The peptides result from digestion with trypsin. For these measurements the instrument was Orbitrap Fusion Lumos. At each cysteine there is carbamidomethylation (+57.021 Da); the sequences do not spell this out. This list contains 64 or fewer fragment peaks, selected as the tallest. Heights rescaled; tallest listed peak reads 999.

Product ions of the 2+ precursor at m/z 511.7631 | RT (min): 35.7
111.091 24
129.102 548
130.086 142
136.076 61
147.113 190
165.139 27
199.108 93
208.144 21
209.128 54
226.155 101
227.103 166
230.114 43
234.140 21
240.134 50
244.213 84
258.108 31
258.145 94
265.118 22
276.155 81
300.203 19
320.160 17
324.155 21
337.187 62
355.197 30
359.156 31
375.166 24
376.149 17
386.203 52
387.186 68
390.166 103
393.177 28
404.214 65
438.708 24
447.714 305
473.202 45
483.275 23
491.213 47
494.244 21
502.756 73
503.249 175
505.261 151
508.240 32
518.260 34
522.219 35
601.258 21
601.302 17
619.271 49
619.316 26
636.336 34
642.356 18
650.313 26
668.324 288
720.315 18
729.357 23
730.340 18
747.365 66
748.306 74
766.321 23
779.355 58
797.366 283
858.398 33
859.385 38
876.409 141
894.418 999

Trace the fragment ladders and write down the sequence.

A neutral mass of 1021.512 Da follows from the precursor at m/z 511.7631 with charge 2+.

y ions in order from the C-terminus, measured from water plus a proton (19.018):
y1 147.113: +128.095 = K
y2 276.155: +129.042 = E
y3 404.214: +128.059 = Q
y4 505.261: +101.047 = T
y5 668.324: +163.063 = Y
y6 797.366: +129.042 = E
y7 894.418: +97.052 = P
Last y -> MH+ (whole peptide): 128.10 = K

Series: b; read from: N-terminus; start: a proton (1.007):
b2 226.155: +225.148 = a gap consistent with K + P
b3 355.197: +129.042 = E
b4 518.260: +163.063 = Y
b6 747.365: +229.105 = a gap consistent with Q + T
b7 876.409: +129.044 = E
From the last b ion to the whole peptide (MH+ - H2O): 128.10 = K

The peptide in the match is KPEYTQEK, at 1021.508 Da by calculation.

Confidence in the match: confident
Ion assignments:
129.102,y1-H2O
130.086,y1-NH3
136.076,Imm-Y
147.113,y1
199.108,int. PE-CO
208.144,b2-H2O
209.128,b2-NH3
226.155,b2
227.103,int. PE
230.114,int. TQ
258.108,int. QE
258.145,y2-H2O
265.118,int. YT
276.155,y2
337.187,b3-H2O
355.197,b3
359.156,int. TQE
375.166,int. YTQ-H2O
386.203,y3-H2O
387.186,y3-NH3
390.166,int. PEY
393.177,int. YTQ
404.214,y3
438.708,b7 2+
447.714,y7 2+
491.213,int. PEYT
502.756,prec-H2O 2+
503.249,prec-NH3 2+
505.261,y4
518.260,b4
522.219,int. EYTQ
601.302,b5-H2O
619.271,int. PEYTQ
650.313,y5-H2O
668.324,y5
729.357,b6-H2O
730.340,b6-NH3
747.365,b6
779.355,y6-H2O
797.366,y6
858.398,b7-H2O
859.385,b7-NH3
876.409,b7
894.418,y7